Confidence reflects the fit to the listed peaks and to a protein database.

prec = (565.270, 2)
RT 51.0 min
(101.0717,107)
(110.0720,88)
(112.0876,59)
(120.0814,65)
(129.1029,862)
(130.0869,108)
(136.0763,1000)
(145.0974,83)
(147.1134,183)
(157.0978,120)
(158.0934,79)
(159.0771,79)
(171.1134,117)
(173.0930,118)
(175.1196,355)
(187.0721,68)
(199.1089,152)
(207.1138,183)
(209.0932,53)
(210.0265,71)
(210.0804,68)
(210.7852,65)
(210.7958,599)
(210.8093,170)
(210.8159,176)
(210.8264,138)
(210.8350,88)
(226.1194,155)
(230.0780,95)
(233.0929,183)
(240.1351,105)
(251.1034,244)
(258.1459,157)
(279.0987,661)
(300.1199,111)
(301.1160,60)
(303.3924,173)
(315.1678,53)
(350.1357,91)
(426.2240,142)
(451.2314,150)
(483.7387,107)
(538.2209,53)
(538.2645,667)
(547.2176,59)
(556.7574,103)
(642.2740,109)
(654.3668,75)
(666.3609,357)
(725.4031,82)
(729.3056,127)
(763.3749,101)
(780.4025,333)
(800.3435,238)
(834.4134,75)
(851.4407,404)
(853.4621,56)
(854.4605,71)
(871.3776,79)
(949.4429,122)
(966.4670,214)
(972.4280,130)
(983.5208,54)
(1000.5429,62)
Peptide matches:
* YDANKSFER, probability 99%
Modifications: none; Elemental formula: C49H72N14O17; Intensity explained: 49%; Bonds covered: 7 of 8; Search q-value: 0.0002; Protein: Cyclope, isoform A (cype, Q9VMS1); Species: Drosophila melanogaster; Neutral mass: 1128.525 Da
Labelled peaks:
ion	m/z
y1	175.1196
y3	451.2314
y4	538.2645
y5	666.3609
y6	780.4025
y7	851.4407
y7^2+	426.2240
y8	966.4670
y8^2+	483.7387
b2	279.0987
b3	350.1357
y1-NH3	158.0934
y6-NH3	763.3749
y7-NH3	834.4134
y8-NH3	949.4429
a2	251.1034
prec-NH3^2+	556.7574
int(DA-CO)	159.0771
int(DA)	187.0721
int(DAN)	301.1160
R-NH3 immonium	112.0876
F immonium	120.0814
Y immonium	136.0763

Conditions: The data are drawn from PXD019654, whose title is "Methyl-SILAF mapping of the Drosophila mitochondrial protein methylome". Organism: Drosophila melanogaster. The peptides result from digestion with trypsin. Fragmentation by HCD.